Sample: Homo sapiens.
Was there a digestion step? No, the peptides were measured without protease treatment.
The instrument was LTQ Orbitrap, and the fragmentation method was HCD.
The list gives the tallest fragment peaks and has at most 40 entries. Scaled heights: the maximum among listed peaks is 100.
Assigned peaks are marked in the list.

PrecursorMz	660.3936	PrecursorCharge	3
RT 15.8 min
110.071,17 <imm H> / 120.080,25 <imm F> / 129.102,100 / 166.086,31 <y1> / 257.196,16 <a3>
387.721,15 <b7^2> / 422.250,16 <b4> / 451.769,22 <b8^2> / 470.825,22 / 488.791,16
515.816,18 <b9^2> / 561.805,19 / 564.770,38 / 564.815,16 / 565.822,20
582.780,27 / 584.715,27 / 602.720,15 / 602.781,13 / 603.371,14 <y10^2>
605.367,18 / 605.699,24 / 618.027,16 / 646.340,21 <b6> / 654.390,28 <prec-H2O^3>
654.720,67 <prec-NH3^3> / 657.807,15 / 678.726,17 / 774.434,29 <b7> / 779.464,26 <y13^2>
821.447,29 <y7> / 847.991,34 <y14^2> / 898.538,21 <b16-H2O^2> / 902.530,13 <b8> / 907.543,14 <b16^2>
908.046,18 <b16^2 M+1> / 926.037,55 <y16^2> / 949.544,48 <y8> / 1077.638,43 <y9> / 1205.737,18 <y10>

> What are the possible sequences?
- KGVHSHKKKKIRTSPTF [0.99]

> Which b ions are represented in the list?
b4, b6, b7, b8, b9 and b16.

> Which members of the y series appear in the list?
y1, y7, y8, y9, y10, y13, y14 and y16.